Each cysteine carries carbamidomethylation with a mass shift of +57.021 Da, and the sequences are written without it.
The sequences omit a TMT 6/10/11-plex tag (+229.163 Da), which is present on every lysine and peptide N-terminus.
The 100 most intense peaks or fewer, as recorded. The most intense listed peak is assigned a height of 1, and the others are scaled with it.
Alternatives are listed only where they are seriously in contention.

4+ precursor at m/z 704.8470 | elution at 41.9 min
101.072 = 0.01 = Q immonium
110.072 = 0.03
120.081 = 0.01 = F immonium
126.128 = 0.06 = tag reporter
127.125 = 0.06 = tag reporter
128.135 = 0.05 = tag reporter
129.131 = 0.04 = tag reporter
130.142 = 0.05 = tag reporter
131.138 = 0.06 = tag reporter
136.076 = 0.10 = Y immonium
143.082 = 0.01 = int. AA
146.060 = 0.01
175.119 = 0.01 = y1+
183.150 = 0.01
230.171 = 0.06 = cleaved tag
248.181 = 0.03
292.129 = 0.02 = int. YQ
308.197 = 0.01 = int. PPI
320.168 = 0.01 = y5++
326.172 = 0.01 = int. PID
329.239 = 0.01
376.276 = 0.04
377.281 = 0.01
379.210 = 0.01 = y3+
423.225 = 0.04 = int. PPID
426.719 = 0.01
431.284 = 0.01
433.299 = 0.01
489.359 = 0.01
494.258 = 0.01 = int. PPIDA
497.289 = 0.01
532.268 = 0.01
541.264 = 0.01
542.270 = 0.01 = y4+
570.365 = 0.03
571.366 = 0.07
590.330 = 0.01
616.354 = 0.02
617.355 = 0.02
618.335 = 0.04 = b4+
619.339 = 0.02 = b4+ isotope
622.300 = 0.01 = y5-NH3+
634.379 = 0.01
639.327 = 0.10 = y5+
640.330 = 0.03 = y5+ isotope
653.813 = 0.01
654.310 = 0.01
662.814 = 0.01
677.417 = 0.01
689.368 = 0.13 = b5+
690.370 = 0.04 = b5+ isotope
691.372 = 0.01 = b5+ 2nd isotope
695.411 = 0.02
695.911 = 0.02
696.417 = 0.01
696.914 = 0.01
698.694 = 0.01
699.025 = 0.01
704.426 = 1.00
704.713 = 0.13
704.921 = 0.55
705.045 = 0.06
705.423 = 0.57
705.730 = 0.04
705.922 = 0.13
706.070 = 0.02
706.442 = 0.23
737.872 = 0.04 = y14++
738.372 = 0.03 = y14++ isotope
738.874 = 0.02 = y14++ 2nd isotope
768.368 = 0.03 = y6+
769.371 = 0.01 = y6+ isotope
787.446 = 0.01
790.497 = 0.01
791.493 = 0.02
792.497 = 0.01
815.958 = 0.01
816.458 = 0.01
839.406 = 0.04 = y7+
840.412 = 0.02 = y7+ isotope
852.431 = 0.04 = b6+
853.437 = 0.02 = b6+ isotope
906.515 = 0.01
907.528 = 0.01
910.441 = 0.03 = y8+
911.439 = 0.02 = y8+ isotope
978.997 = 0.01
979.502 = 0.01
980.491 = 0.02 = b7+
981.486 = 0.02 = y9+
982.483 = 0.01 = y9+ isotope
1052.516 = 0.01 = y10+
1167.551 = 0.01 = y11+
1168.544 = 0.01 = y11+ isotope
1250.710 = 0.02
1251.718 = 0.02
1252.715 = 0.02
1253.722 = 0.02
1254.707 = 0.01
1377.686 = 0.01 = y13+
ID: ESTAAYQTSSSPPIDAAAAEPYGFR
Estimated probability: 0.99
Monoisotopic mass: 2815.3504 Da
Bond coverage: 16 of 24
Source protein: Microtubule-associated protein 1B (Map1b, P15205)
Location: 1802-1826
Residues whose order the peaks leave open: E1-A4, T8-S11, P13-I14, G23-F24

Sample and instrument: The specimen is from Rattus norvegicus. Sample details: material: adenohypophysis; multiplexed conditions: negative control and GnRH (gonadorelin) treated. Protease for the digest: trypsin. Instrument: Q Exactive HF, HCD.